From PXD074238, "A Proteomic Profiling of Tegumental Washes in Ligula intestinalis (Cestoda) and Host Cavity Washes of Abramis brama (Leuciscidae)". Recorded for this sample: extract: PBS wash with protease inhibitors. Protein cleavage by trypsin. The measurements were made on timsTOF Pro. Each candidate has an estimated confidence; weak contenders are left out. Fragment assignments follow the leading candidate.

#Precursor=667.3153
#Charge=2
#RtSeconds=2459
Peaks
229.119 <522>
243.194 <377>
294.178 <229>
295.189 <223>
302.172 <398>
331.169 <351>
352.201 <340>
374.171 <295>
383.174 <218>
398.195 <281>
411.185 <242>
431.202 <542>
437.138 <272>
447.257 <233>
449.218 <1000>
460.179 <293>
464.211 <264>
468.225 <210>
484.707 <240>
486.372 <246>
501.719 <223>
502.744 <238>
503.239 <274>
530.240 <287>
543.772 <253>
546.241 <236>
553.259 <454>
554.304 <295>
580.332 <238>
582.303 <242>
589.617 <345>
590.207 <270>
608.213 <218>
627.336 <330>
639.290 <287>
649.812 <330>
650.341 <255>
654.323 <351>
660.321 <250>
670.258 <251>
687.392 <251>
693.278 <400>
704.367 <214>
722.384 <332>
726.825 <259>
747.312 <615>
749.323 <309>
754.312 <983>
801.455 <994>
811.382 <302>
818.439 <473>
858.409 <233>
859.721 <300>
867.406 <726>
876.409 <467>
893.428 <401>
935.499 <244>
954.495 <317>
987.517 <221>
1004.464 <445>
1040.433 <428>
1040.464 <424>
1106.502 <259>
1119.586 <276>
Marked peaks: 229.12 -> b2, 294.18 -> y2, 302.17 -> a3, 449.22 -> b4-H2O, 502.74 -> y8++, 553.26 -> y9++, 639.29 -> y5, 754.31 -> y6, 867.41 -> y7, 1004.46 -> y8, 1040.46 -> b9
Possible peptides:
1. (+27.99)-SLTHLDDTEFK	fair
2. S(+27.99)LTHLDDTEFK	speculative
Same sequence; the site is what is uncertain.
Precursor neutral mass: 1332.616 Da